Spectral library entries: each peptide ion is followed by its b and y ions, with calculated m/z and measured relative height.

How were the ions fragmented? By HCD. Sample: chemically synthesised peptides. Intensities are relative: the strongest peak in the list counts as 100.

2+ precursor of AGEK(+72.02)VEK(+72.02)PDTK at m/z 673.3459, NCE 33
129.066	8	b2+
147.113	11	y1+
248.160	38	y2+
258.108	11	b3+
363.187	7	y3+
458.225	37	b4+
460.240	100	y4+
544.795	8	y8++
557.293	8	b5+
660.356	33	y5+
686.336	5	b6+
789.399	63	y6+
886.452	4	b7+
888.467	74	y7+
1088.583	18	y8+
1217.626	2	y9+

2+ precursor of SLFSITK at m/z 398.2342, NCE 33
147.113	39	y1+
201.123	31	b2+
248.160	100	y2+
348.192	7	b3+
361.245	20	y3+
448.277	44	y4+
595.345	65	y5+

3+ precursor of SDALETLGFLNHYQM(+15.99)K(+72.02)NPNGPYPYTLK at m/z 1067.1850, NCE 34
147.113	11	y1+
203.066	42	b2+
260.197	9	y2+
274.103	100	b3+
361.245	23	y3+
387.187	18	b4+
516.230	9	b5+
524.308	5	y4+
575.301	2	y10++
617.278	7	b6+
621.361	77	y5+
730.362	2	b7+
731.354	1	b13++
784.424	5	y6+
787.383	3	b8+
881.477	16	y7+
934.452	2	b9+
938.498	34	y8+
1019.988	2	y16++
1047.536	1	b10+
1052.541	11	y9+
1074.507	3	b18++
1077.010	1	y17++
1133.552	9	y18++
1149.594	70	y10+
1208.566	4	b21++
1235.597	4	y20++
1263.637	13	y11+
1298.638	3	b12+
1342.662	2	y22++
1461.701	2	b13+
1463.726	6	y24++
1463.753	6	y12+
1589.759	3	b14+
1610.788	2	y13+
1736.795	2	b15+
1738.847	2	y14+

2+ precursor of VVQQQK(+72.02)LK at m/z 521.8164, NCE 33
147.113	32	y1+
199.144	40	b2+
260.197	19	y2+
327.203	13	b3+
422.748	7	y6++
455.261	5	b4+
460.313	30	y3+
472.282	7	y7++
583.320	2	b5+
588.372	28	y4+
716.430	46	y5+
783.436	2	b6+
844.489	100	y6+
943.557	23	y7+

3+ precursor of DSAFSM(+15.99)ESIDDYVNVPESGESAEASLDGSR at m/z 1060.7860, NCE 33
175.119	14	y1+
203.066	3	b2+
274.103	14	b3+
319.172	51	y3+
421.172	8	b4+
434.199	8	y4+
547.283	5	y5+
634.315	19	y6+
705.353	23	y7+
746.332	40	y15++
784.282	10	b7+
834.395	20	y8+
905.432	20	y9+
984.398	5	b9+
992.464	27	y10+
1121.507	6	y11+
1178.528	22	y12+
1214.452	9	b11+
1265.560	32	y13+
1377.515	9	b12+
1394.603	10	y14+
1491.656	100	y15+

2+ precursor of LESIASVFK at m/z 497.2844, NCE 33
147.113	55	y1+
243.134	60	b2+
294.181	49	y2+
330.166	9	b3+
393.250	13	y3+
480.282	28	y4+
551.319	47	y5+
664.403	13	y6+
751.435	100	y7+
880.477	54	y8+

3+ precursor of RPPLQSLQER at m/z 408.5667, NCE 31
127.584	6	b2++
175.119	40	y1+
176.111	25	b3++
216.614	1	y3++
232.653	6	b4++
254.161	71	b2+
273.156	5	y4++
296.682	6	b5++
304.162	15	y2+
316.672	5	y5++
340.198	5	b6++
351.214	21	b3+
396.740	3	b7++
432.220	69	y3+
464.298	67	b4+
525.291	5	b9++
534.296	2	y9++
545.304	28	y4+
592.357	21	b5+
632.336	100	y5+
679.389	17	b6+
760.395	12	y6+
792.473	1	b7+
873.479	1	y7+